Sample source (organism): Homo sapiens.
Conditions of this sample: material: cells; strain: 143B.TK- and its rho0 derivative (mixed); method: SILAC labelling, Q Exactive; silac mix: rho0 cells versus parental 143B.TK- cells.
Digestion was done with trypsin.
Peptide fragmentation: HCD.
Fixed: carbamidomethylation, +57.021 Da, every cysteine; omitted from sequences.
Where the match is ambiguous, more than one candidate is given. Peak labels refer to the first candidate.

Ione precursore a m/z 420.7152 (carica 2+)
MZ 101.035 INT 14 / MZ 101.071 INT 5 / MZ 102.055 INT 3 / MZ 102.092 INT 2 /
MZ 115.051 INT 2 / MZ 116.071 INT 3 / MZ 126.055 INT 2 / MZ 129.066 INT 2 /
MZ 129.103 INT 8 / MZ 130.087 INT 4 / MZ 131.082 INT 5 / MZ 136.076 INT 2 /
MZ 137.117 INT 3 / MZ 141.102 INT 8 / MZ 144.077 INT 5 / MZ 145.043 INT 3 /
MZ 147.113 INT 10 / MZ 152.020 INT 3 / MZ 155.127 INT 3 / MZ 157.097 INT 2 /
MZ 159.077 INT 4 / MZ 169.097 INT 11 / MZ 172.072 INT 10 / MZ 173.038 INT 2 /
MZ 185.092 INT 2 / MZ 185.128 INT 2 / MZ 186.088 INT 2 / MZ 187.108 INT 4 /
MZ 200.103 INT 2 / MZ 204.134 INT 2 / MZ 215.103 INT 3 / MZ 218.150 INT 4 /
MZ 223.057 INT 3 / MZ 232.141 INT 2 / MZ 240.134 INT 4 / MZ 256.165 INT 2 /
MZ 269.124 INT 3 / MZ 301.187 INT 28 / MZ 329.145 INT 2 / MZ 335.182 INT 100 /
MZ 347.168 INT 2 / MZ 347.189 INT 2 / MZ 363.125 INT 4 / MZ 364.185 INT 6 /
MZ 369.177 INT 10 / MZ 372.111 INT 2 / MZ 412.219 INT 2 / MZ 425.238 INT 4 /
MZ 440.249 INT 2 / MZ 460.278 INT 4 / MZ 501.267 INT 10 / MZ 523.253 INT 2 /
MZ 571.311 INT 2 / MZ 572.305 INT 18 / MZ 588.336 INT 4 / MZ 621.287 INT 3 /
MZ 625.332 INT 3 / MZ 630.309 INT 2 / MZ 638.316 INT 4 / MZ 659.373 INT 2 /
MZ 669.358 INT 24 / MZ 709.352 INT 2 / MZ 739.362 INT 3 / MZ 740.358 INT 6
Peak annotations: y1 (147.113) | y2 (204.134) | y3 (301.187) | y5 (501.267) | y6 (572.305) | y7 (669.358) | y7++ (335.182) | b1 (101.035) | b2 (172.072) | b3 (269.124) | y1-H2O (129.103) | y1-NH3 (130.087) | y2-NH3 (187.108) | y4-H2O (412.219) | a2 (144.077) | int. AP-CO (141.102) | int. AP (169.097) | int. APA (240.134) | int. PAAE (369.177) | int. PAAEPG (523.253) | imm(E) (102.055)
Candidate: (carb)-GAPAAEPGK
Certainty: 99%
Elemental formula: C35H57N11O13 | Matched intensity: 69% | Bond coverage: 7 of 8 | Protein match: Inhibitor of nuclear factor kappa-B kinase-interacting protein (IKBIP, Q70UQ0) | Position in protein: 14-22 | Species: Homo sapiens | Precursor neutral mass: 839.416 Da